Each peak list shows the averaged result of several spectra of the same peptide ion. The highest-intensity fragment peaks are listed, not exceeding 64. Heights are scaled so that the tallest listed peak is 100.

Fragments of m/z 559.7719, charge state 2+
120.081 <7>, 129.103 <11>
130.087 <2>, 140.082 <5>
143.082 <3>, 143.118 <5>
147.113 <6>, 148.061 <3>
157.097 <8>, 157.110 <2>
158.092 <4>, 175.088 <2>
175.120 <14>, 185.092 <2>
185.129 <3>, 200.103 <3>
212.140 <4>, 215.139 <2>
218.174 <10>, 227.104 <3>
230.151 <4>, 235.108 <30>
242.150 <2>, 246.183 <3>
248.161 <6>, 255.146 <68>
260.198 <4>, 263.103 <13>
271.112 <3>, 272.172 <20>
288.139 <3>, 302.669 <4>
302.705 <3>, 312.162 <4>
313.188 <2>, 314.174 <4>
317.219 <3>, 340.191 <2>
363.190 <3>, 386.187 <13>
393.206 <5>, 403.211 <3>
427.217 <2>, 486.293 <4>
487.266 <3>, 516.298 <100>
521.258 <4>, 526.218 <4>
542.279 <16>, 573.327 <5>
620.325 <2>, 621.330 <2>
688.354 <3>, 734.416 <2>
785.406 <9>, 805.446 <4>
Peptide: DFAPDSPEIK, probability 99%
Modified residues: none
Calculated mass: 1117.5292 Da
Explained intensity: 21%
Interpreted peaks: 235.108 a2 | 263.103 b2 | 129.103 y1-H2O | 785.406 y7 | 120.081 imm F | 147.113 y1 | 573.327 y5 | 393.206 y7^2 | 486.293 y4 | 260.198 y2 | 688.354 y6 | 130.087 y1-NH3

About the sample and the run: Material from Escherichia coli was analysed. Frag. method: HCD.